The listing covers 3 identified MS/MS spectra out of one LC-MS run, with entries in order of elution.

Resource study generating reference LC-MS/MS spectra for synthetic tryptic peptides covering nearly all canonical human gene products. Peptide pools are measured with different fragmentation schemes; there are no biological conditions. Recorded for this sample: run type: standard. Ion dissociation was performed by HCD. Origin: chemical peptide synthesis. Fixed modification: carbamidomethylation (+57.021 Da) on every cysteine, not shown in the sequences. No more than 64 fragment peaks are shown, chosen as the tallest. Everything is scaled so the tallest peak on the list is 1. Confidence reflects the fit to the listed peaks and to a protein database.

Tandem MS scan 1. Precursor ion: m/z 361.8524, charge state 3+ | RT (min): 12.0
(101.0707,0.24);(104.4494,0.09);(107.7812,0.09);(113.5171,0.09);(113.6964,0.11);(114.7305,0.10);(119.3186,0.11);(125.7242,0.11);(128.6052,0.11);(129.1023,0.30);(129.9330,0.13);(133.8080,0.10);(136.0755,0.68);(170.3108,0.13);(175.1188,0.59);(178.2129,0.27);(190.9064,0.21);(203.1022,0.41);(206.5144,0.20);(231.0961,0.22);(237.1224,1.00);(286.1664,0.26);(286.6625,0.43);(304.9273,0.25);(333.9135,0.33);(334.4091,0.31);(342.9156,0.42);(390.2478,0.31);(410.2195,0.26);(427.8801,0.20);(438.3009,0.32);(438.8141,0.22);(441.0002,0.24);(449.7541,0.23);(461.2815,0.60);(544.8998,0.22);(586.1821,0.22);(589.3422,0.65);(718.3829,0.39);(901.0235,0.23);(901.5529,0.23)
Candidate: TYTEQASKR
Probability correct: 0.99
Close rivals: none found
Modifications: none; Molecular formula: C45H74N14O17; Precursor neutral mass: 1082.535 Da; Order not fixed by the main ion series: T1-Y2, S7-K8
Fragment assignments: 237.12 -> a2, 136.08 -> immonium Y, 589.34 -> y5, 461.28 -> y4, 175.12 -> y1, 286.66 -> y5-17^2, 203.10 -> internal TE-28, 718.38 -> y6, 390.25 -> y3, 286.17 -> y5-18^2, 410.22 -> y7^2, 101.07 -> immonium Q, 231.10 -> internal TE

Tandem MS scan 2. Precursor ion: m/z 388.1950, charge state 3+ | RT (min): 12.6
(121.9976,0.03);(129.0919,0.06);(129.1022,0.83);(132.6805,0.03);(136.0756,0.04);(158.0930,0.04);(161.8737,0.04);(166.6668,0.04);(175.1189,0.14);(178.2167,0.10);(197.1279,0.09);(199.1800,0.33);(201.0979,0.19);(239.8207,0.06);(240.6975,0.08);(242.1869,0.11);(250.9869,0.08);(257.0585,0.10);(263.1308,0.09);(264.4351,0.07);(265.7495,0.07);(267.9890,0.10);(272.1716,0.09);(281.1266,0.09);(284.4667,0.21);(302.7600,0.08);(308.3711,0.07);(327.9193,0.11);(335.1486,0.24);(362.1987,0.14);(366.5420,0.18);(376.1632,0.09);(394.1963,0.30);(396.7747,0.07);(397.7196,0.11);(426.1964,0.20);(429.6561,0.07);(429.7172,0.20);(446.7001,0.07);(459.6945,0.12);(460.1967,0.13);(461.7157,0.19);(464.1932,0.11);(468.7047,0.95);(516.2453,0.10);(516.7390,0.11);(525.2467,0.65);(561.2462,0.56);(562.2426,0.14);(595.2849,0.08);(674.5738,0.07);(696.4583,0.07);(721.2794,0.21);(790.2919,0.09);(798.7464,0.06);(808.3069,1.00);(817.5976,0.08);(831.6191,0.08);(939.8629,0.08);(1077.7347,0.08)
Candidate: IIKSCPECR
Probability correct: 0.99
Close rivals: none found
Modifications: only the fixed ones; Molecular formula: C47H83N15O15S2; Precursor neutral mass: 1161.563 Da; Order not fixed by the main ion series: none
Fragment assignments: 808.31 -> y6, 468.70 -> y7^2, 525.25 -> y8^2, 561.25 -> y4, 199.18 -> a2, 335.15 -> y2, 721.28 -> y5, 175.12 -> y1, 460.20 -> y7-17^2, 459.69 -> y7-18^2, 242.19 -> internal IK, 464.19 -> y3, 516.74 -> y8-17^2, 516.25 -> y8-18^2, 790.29 -> y6-18, 376.16 -> internal KSC, 281.13 -> y4^2, 158.09 -> y1-17

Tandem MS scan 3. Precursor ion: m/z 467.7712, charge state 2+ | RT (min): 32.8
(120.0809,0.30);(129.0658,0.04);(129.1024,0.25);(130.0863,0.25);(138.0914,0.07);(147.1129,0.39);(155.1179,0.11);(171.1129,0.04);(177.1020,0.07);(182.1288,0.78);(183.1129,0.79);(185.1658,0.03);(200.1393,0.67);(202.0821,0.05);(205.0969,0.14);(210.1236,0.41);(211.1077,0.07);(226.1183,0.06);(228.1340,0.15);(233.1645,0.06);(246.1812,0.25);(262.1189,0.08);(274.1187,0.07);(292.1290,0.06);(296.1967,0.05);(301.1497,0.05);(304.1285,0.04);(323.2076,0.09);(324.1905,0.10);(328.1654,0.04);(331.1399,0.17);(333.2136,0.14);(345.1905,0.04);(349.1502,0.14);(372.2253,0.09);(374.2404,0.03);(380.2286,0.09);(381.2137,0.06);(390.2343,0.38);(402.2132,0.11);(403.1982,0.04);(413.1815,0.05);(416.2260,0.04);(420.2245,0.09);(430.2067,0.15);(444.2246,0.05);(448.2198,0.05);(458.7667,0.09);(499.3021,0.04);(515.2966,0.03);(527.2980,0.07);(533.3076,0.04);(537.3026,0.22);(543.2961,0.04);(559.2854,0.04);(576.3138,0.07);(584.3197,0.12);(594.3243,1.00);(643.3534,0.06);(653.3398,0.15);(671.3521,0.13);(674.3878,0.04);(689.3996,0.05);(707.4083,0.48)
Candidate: QVIGFGSVK
Probability correct: 0.99
Close rivals: none found
Modifications: none; Molecular formula: C43H71N11O12; Precursor neutral mass: 933.528 Da; Order not fixed by the main ion series: Q1-V2
Fragment assignments: 594.32 -> y6, 200.14 -> a2, 707.41 -> y7, 210.12 -> b2-18, 147.11 -> y1, 390.23 -> y4, 120.08 -> immonium F, 130.09 -> y1-17, 129.10 -> y1-18, 246.18 -> y2, 537.30 -> y5, 228.13 -> b2, 349.15 -> internal GFGS, 333.21 -> y3, 205.10 -> internal GF, 671.35 -> b7-18, 584.32 -> b6-18, 324.19 -> b3-17, 458.77 -> prec-18^2, 372.23 -> y4-18, 380.23 -> b4-18, 323.21 -> b3-18, 262.12 -> internal GFG, 576.31 -> y6-18, 527.30 -> b5-18, 177.10 -> internal GF-28, 211.11 -> b2-17, 274.12 -> internal FGS-18, 292.13 -> internal FGS, 381.21 -> b4-17, 689.40 -> y7-18, 171.11 -> internal IG